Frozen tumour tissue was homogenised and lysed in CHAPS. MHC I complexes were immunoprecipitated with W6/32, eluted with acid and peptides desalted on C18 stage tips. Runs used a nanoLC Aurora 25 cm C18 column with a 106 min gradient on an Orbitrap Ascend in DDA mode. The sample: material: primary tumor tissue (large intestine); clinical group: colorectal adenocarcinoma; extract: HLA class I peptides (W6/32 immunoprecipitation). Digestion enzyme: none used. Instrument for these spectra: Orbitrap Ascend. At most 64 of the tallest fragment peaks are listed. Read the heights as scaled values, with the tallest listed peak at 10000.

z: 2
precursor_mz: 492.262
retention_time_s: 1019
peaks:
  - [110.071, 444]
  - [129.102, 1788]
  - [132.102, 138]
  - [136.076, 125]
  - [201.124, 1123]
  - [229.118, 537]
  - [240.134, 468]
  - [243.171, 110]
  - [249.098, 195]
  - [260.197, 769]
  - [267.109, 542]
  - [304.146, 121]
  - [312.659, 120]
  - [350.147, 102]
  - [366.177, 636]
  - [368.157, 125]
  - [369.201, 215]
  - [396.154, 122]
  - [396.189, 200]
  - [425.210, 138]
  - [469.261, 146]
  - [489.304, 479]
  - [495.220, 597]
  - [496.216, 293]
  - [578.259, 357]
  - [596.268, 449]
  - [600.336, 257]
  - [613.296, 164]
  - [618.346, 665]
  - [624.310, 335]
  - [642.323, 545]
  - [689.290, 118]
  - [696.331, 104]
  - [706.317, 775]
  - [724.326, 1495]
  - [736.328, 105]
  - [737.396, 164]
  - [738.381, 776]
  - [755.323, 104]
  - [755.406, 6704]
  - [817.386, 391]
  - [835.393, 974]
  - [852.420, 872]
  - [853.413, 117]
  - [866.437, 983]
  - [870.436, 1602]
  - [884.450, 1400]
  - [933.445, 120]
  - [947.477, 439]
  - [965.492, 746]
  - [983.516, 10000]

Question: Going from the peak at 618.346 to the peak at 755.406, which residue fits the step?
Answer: The gap amounts to 137.060; the matching residue is histidine (H) at residue mass 137.059.

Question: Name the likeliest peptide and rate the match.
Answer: VEHETQKL
P(correct): 99%

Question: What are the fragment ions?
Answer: 132.102 y1 +L | 260.197 y2 +K | 489.304 y4 +TQ | 618.346 y5 +E | 755.406 y6 +H | 884.450 y7 +E | 229.118 b2 +VE | 366.177 b3 +H | 495.220 b4 +E | 596.268 b5 +T | 724.326 b6 +Q | 852.420 b7 +K | 243.171 y2-NH3 | 600.336 y5-H2O | 737.396 y6-H2O | 738.381 y6-NH3 | 369.201 y6-H2O²⁺ | 866.437 y7-H2O | 578.259 b5-H2O | 706.317 b6-H2O | 835.393 b7-NH3 | 201.124 a2 | 696.331 a6 | 983.516 precursor | 249.098 int. EH-H2O | 267.109 int. EH | 350.147 int. HET-H2O | 368.157 int. HET | 396.154 int. EHE | 496.216 int. HETQ | 110.071 imm. H